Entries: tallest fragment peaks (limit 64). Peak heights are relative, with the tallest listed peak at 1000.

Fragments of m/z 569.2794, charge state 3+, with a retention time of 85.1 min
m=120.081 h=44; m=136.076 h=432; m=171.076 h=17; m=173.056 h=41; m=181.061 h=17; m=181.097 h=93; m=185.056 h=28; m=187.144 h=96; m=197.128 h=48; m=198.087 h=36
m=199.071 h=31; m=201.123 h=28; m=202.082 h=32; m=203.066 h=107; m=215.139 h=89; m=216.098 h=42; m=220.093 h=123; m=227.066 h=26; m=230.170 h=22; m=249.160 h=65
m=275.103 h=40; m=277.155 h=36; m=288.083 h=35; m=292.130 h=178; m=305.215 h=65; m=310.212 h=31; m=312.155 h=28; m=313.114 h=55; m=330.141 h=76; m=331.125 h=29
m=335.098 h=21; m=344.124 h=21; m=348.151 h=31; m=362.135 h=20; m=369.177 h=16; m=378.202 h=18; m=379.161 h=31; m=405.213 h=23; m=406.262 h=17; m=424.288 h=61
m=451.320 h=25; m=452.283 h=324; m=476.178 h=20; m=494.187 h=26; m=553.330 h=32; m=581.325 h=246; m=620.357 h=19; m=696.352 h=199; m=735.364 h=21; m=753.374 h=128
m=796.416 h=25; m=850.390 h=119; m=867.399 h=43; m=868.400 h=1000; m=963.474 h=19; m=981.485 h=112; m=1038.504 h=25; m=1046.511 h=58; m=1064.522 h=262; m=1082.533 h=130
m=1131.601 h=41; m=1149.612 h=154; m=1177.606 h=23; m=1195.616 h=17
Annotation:
m/z 120.081: immonium F
m/z 136.076: immonium Y
m/z 173.056: internal DG
m/z 187.144: internal LT-28
m/z 197.128: internal LT-18
m/z 198.087: internal QS-18
m/z 202.082: y2-18
m/z 203.066: y2-17
m/z 215.139: internal LT
m/z 216.098: internal QS
m/z 220.093: y2
m/z 249.160: internal LY-28
m/z 277.155: internal LY
m/z 288.083: internal DGD
m/z 292.130: internal YQ
m/z 305.215: whole tag
m/z 330.141: y3-18
m/z 331.125: y3-17
m/z 348.151: y3
m/z 378.202: internal TLY
m/z 379.161: internal YQS
m/z 405.213: internal LYQ
m/z 424.288: a1
m/z 452.283: b1
m/z 494.187: y4-17
m/z 553.330: a2
m/z 581.325: b2
m/z 696.352: b3
m/z 735.364: b4-18
m/z 753.374: b4
m/z 850.390: b5-18
m/z 868.400: b5
m/z 963.474: b6-18
m/z 981.485: b6
m/z 1064.522: b7-18
m/z 1082.533: b7
m/z 1177.606: b8-18
m/z 1195.616: b8
Sequences that fit:
* [+304.2071]-FEDGDLTLYQSN (confidence 99%)
Precursor mass error: -0.2 ppm | Intensity explained: 83% | Backbone bonds with an ion: 10 of 11 | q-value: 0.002 | Cleavage: one end was not made by the enzyme

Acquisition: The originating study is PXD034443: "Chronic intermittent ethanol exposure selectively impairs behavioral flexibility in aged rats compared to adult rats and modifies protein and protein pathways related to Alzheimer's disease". The sample comes from Rattus norvegicus. Conditions of this sample: material: hippocampus; time: young adult (8 weeks old at start); tmt mix: ethanol gavage and water gavage rats; fraction: 14. The protein sample was treated with trypsin for digestion. Analysis was carried out on Q Exactive HF.